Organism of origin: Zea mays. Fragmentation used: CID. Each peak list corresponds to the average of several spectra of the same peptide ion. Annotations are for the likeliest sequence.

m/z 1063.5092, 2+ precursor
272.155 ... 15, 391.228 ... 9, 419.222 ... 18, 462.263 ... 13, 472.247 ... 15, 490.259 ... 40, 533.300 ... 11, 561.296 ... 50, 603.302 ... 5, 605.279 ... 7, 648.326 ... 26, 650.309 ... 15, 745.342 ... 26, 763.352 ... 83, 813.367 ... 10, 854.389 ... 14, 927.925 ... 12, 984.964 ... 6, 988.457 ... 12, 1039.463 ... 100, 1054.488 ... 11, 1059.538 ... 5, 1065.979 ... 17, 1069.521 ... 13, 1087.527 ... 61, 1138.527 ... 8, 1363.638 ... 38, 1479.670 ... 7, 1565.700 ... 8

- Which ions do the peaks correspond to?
  650.309  y5
813.367  y6 +Y
1039.463  y8 +PE
1138.527  y9 +V
1363.638  y11 +PQ
1565.700  y13 +SD
854.389  y15(2+) +AA
927.925  y16(2+) +F
272.155  b3 +SAL
419.222  b4 +F
490.259  b5 +A
561.296  b6 +A
648.326  b7 +S
763.352  b8 +D
988.457  b10 +PQ
1087.527  b11 +V
472.247  b5-H2O
745.342  b8-H2O
1069.521  b11-H2O
391.228  a4
462.263  a5
533.300  a6
1059.538  a11
1054.488  precursor-H2O(2+)

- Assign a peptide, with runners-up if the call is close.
  SALFAASDPQVPEYC[+57.0215]ETLK
P(correct): 99%
Could also be: none in contention

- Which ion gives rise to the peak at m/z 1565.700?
  The ion y13 gives the peak at m/z 1565.700; it corresponds to the last 13 residues (SDPQVPEYCETLK), charge 1+.

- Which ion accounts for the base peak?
  m/z: 1039.463 | Ion: y8 | Description: the last 8 residues (PEYCETLK), charge 1+